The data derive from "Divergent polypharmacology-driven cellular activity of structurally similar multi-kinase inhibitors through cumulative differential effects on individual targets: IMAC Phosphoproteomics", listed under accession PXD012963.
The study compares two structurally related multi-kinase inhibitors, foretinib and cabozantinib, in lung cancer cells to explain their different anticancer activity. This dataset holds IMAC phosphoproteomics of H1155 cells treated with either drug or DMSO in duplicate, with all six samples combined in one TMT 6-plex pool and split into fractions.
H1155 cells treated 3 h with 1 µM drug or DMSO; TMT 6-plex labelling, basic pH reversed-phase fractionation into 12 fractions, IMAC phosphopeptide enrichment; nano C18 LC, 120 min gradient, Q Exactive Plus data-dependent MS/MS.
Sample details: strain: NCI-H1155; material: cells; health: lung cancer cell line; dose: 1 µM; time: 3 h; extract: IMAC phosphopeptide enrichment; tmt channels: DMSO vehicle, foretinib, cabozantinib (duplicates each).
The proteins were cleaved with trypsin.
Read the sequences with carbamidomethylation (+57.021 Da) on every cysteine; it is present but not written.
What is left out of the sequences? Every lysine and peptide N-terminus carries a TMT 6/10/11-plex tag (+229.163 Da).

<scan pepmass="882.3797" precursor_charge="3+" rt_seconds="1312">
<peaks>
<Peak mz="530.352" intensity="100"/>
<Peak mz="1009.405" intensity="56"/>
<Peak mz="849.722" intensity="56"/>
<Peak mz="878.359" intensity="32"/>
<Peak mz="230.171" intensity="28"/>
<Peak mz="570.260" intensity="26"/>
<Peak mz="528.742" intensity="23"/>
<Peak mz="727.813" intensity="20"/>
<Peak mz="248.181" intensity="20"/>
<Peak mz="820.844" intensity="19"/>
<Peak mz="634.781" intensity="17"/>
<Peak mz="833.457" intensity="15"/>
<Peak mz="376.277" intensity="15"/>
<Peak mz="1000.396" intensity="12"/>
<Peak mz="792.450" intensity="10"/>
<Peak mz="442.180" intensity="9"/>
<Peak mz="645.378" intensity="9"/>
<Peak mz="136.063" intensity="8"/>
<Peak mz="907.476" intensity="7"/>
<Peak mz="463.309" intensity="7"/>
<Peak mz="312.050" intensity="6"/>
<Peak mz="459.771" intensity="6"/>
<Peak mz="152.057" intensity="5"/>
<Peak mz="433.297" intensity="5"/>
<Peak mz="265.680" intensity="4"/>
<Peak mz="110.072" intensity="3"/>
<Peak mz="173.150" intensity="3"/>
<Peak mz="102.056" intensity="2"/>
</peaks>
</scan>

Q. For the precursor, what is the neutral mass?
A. The expression (m/z − 1.00728) × 3 evaluates to 2644.117 Da.

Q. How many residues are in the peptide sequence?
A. 18 residues long.

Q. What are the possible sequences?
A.
1. EREHCDT[+79.9663]EGEADDFDPGK (99%)

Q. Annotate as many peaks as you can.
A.
- E immonium, 102.06
- H immonium, 110.07
- cleaved tag, 230.17
- y3 2+, 265.68
- y1, 376.28
- y2, 433.30
- b6 2+, 528.74
- y3, 530.35
- b7-H3PO4 2+, 570.26
- b8-H3PO4 2+, 634.78
- y4, 645.38
- b10-H3PO4 2+, 727.81
- y5, 792.45
- b12-H3PO4 2+, 820.84
- precursor-H3PO4 3+, 849.72
- b13-H3PO4 2+, 878.36
- y6, 907.48
- b15-H3PO4 2+, 1009.41

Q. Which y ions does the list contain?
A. y1, y2, y3, y4, y5 and y6.

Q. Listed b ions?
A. b6.

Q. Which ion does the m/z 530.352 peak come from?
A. m/z 530.352, ion y3, the last 3 residues (PGK), charge 1+.

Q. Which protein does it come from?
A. Bromodomain-containing protein 9 (BRD9, Q9H8M2), residues 97 to 114.